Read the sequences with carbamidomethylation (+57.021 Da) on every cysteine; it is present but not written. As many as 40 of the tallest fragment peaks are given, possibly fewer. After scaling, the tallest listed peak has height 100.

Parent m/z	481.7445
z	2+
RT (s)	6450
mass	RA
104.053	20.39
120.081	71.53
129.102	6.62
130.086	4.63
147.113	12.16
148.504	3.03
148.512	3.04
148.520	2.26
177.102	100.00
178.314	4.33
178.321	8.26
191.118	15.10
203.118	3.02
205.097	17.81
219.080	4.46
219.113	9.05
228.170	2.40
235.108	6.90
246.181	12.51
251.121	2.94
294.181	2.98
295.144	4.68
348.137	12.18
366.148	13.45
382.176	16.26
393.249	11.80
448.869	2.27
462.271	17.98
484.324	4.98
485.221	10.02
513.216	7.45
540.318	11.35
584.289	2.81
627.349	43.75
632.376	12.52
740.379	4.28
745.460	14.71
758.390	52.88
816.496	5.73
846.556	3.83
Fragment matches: 147.11 -> y1 +K | 246.18 -> y2 +V | 393.25 -> y3 +F | 540.32 -> y4 +F | 627.35 -> y5 +S | 758.39 -> y6 +M | 205.10 -> b2 +GF | 129.10 -> y1-H2O | 130.09 -> y1-NH3 | 228.17 -> y2-H2O | 740.38 -> y6-H2O | 177.10 -> a2 | 219.08 -> internal MS | 235.11 -> internal SF | 295.14 -> internal FF | 348.14 -> internal FMS-H2O | 366.15 -> internal FMS | 382.18 -> internal SFF | 513.22 -> internal FMSF | 104.05 -> M immonium | 120.08 -> F immonium
Peptide: GFMSFFVK
Certainty: 99%
Mods: none
Elemental formula: C48H67N9O10S
Precursor mass error: +1.3 ppm
Cleavages seen: 6 of 7

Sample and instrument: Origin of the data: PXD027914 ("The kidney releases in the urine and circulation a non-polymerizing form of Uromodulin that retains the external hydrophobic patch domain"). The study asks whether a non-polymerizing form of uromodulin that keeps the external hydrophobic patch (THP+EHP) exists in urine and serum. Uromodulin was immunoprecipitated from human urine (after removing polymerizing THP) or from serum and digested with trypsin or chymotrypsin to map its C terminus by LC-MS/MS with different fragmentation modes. Recorded for this sample: organism: Homo sapiens; method: Orbitrap Fusion Lumos, trypsin digest, EThcD. The sample was digested using trypsin. Fragmentation was carried out by HCD.